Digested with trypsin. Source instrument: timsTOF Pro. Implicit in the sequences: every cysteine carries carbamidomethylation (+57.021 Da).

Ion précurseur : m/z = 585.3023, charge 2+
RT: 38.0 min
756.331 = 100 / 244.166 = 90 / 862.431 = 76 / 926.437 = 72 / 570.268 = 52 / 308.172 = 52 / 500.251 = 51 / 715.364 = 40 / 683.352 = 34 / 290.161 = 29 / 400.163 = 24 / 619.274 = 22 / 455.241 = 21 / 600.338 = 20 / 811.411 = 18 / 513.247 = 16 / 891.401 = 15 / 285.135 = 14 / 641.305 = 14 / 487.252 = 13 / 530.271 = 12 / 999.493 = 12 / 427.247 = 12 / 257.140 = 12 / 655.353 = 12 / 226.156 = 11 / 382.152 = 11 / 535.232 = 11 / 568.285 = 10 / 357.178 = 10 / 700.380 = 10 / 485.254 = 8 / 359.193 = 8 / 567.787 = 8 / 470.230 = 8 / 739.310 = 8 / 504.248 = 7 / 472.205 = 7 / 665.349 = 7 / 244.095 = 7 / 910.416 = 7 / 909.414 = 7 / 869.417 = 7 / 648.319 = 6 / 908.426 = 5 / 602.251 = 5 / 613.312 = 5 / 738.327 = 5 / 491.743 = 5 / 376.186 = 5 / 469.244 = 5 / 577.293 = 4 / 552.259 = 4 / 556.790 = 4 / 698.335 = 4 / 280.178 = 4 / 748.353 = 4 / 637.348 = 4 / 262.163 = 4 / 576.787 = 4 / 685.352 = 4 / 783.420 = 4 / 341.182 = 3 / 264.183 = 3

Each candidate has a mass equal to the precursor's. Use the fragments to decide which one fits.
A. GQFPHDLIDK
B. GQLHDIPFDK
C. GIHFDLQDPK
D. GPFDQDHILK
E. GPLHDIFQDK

GIHFDLQDPK, option C. b and y ions matched to peaks: 1 for A, 1 for B, 15 for C, 2 for D and 1 for E.

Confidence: confident, 99%
Assignments: y2 +PK 244.17, y3 +D 359.19, y4 +Q 487.25, y5 +L 600.34, y6 +D 715.36, y7 +F 862.43, y8 +H 999.49, y8^2+ 500.25, y9^2+ +I 556.79, b3 +GIH 308.17, b4 +F 455.24, b5 +D 570.27, b6 +L 683.35, b7 +Q 811.41, b8 +D 926.44, y2-H2O 226.16, y3-H2O 341.18, y4-H2O 469.24, y4-NH3 470.23, y6-NH3 698.34, b3-H2O 290.16, b5-H2O 552.26, b8-H2O 908.43, b8-NH3 909.41, a3 280.18, a4 427.25, a6 655.35, a7 783.42, precursor-NH3^2+ 576.79, internal QD 244.10, internal HF-CO 257.14, internal HF 285.14, internal DLQ 357.18, internal FDL 376.19, internal HFD 400.16, internal DLQD 472.21, internal FDLQ 504.25, internal IHFD 513.25, precursor-NH3^2+ M+1 577.29, b8-NH3 M+1 910.42